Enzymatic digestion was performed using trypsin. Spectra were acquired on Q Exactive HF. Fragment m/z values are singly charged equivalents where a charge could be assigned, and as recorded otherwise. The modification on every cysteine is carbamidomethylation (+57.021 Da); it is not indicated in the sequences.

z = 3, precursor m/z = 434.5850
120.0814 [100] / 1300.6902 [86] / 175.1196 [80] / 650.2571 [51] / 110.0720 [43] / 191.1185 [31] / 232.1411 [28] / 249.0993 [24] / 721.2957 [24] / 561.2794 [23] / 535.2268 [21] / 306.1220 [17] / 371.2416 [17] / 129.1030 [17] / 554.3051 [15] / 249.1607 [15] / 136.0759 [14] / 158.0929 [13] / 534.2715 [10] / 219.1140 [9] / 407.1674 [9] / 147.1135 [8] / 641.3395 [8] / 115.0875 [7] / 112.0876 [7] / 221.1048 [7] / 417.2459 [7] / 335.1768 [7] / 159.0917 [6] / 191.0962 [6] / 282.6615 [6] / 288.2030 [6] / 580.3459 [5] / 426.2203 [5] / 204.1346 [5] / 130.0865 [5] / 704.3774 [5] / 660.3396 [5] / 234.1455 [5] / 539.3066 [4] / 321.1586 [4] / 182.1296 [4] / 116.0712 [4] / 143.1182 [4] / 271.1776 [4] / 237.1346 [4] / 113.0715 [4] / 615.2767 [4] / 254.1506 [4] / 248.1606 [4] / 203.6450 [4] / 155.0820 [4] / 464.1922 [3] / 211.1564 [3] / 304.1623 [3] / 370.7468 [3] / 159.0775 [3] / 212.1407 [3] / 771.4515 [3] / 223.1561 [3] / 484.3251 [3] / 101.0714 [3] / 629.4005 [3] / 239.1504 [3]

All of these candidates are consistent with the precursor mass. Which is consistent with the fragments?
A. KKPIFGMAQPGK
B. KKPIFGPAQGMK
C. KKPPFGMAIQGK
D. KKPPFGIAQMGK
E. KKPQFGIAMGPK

Option D.

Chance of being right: 99%
Identified fragments:
101.0714 imm(Q)
120.0814 imm(F)
129.1030 b2++
130.0865 y1-NH3+
147.1135 y1+
204.1346 y2+
335.1768 y3+
426.2203 y8++
534.2715 y5+
704.3774 y7+